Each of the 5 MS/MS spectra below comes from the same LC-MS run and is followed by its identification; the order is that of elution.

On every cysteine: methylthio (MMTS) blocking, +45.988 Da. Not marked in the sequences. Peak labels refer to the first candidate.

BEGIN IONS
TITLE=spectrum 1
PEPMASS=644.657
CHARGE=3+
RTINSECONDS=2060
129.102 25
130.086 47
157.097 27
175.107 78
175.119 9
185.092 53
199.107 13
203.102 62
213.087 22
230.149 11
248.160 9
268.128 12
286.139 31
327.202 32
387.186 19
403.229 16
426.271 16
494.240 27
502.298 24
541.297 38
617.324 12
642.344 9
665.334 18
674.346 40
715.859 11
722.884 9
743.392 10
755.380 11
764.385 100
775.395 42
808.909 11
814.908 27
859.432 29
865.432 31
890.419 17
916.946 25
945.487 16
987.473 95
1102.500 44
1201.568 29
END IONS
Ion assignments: 175.119 y1 +R; 403.229 y3 +VE; 502.298 y4 +V; 617.324 y5 +D; 674.346 y6 +G; 775.395 y7 +T; 890.419 y8 +D; 987.473 y9 +P; 494.240 y9^2; 1102.500 y10 +D; 1201.568 y11 +V; 665.334 y12^2 +K; 715.859 y13^2 +T; 764.385 y14^2 +P; 865.432 y16^2 +TT; 203.102 b2 +TT; 945.487 b9; 814.908 b16^2; 755.380 y14-18^2; 185.092 b2-18; 286.139 b3-18; 387.186 b4-18; 175.107 a2; 199.107 internal TP; 213.087 internal DP; 230.149 internal TK; 327.202 internal PTK; 426.271 internal PTKV; 541.297 internal PTKVD
Call: TTTTPTKVDPDTGDVVER (prob. 0.99)
Intensity explained: 82%; Observed mass: 1930.949 Da

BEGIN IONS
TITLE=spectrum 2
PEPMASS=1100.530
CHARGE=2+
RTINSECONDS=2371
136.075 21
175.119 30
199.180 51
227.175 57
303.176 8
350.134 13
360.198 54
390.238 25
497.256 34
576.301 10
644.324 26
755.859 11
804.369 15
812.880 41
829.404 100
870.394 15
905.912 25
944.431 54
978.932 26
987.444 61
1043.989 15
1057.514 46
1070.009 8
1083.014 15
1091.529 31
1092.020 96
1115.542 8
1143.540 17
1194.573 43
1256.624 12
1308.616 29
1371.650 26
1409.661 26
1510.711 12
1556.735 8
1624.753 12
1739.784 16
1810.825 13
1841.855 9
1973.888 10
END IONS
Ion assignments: 175.119 y1 +R; 303.176 y2 +Q; 360.198 y3 +G; 497.256 y4 +H; 644.324 y5 +F; 829.404 y7 +GQ; 944.431 y8 +D; 1057.514 y9 +L; 1194.573 y10 +H; 1308.616 y11 +N; 1409.661 y12 +T; 1510.711 y13 +T; 755.859 y13^2; 1624.753 y14 +N; 812.880 y14^2; 1739.784 y15 +D; 870.394 y15^2; 1810.825 y16 +A; 905.912 y16^2; 1973.888 y17 +Y; 987.444 y17^2; 1043.989 y18^2 +I; 227.175 b2 +II; 390.238 b3 +Y; 576.301 b5 +AD; 1143.540 b10; 1256.624 b11 +L; 1371.650 b12 +D; 1556.735 b14 +GQ; 804.369 y14-17^2; 978.932 y17-17^2; 199.180 a2; 1115.542 a10; 1091.529 parent-18^2; 1092.020 parent-17^2; 350.134 internal YAD; 136.075 imm(Y)
Call: IIYADNTTNHLDGQFHGQR (prob. 0.99)
Intensity explained: 97%; Observed mass: 2199.045 Da

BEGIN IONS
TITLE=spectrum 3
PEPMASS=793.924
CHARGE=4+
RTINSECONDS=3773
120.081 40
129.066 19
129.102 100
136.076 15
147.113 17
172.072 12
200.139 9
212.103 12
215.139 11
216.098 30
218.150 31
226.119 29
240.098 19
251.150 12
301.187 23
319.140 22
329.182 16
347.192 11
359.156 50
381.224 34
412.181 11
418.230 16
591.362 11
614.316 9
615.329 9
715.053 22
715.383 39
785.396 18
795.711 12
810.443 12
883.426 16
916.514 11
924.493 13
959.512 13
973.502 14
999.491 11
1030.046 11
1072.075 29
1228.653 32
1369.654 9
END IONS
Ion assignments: 147.113 y1 +K; 381.224 y3 +PH; 591.362 y5 +PI; 959.512 y17^2; 1072.075 y19^2 +PQ; 715.053 y19^3; 216.098 b2 +TN; 329.182 b3 +L; 614.316 b6 +EGV; 129.102 y1-18; 810.443 b8-18; 301.187 a3; 412.181 internal PQAD; 715.383 y19^3+i
Call: TNLEGVTITTPQADLIDDVEVTKQPIPHK (prob. 0.90)
Intensity explained: 44%; Observed mass: 3171.667 Da

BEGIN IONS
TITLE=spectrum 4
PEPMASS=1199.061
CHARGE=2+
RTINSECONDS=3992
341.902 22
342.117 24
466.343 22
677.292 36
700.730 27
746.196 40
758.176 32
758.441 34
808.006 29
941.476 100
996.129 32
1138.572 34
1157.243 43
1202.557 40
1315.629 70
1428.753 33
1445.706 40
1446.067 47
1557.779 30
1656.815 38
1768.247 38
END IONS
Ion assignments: 941.476 y8; 1202.557 y10 +NM[Oxidation]; 1315.629 y11 +L; 1428.753 y12 +I; 1557.779 y13 +E; 677.292 b6
Call: DQQSAFYEILNM[Oxidation]PNLNEAQR (prob. 0.90)
Intensity explained: 38%; Observed mass: 2396.107 Da

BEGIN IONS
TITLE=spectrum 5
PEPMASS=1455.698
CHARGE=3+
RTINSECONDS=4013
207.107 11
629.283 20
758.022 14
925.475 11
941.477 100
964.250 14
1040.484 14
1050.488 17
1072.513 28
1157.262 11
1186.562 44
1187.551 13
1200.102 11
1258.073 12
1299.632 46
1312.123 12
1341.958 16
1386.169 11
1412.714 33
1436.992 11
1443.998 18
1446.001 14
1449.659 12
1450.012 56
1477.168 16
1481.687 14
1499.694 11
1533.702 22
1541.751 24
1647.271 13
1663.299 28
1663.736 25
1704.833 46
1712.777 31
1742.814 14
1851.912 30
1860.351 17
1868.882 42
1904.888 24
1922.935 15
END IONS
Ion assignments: 941.477 y8; 1072.513 y9 +M; 1186.562 y10 +N; 1299.632 y11 +L; 1412.714 y12 +I; 1541.751 y13 +E; 1704.833 y14 +Y; 1851.912 y15 +F; 1922.935 y16 +A; 1312.123 y22^2; 1499.694 y25^2 +NNF; 1663.299 y28^2 +AQQ; 1868.882 y32^2; 629.283 b6; 925.475 b9 +PKA; 1040.484 b10 +D; 1481.687 b14; 1742.814 b16 +NF; 1050.488 b19^2 +NKD; 1477.168 b26^2; 1533.702 b27^2 +I; 1647.271 b29^2 +LN; 1712.777 b30^2 +M; 1904.888 y16-18; 1860.351 y32-17^2; 1449.659 parent-18^3; 1450.012 parent-17^3
Call: LNDSQAPKADAQQNNFNKDQQSAFYEILNMPNLNEAQR (prob. 0.90)
Intensity explained: 80%; Observed mass: 4364.072 Da

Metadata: Protein cleavage by trypsin. Peptide fragmentation: HCD.